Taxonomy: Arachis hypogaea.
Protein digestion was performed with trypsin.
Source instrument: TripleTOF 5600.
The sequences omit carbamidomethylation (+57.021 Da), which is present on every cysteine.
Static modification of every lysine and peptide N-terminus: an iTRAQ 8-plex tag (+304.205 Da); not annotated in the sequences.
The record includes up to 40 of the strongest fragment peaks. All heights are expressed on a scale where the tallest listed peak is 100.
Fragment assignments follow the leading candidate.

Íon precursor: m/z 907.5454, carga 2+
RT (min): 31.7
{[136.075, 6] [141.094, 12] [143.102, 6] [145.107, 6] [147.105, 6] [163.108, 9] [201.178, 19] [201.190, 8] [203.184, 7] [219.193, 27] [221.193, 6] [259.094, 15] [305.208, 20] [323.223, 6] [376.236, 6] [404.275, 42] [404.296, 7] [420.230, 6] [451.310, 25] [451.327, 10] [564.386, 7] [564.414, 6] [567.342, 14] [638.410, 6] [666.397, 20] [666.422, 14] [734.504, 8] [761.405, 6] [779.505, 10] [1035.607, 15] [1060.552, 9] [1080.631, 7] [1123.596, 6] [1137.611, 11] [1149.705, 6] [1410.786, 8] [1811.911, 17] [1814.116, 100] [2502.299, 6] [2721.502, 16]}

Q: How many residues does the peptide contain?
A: Number of residues: 11.

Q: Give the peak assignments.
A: 451.310 y1; 734.504 y4; 1035.607 y7; 1410.786 y10; 404.275 b1; 567.342 b2; 666.422 b3; 779.505 b4; 1137.611 b8; 638.410 a3; 136.075 immonium Y

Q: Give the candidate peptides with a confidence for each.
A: {"VYVIGEDGILK": "firm"}

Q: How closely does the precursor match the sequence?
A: Error in ppm: -2.7 (calculated m/z 907.5478).

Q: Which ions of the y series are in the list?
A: y1, y4, y7 and y10.

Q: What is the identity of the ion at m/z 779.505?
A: That peak, m/z 779.505, is b4: the first 4 residues (VYVI), charge 1+.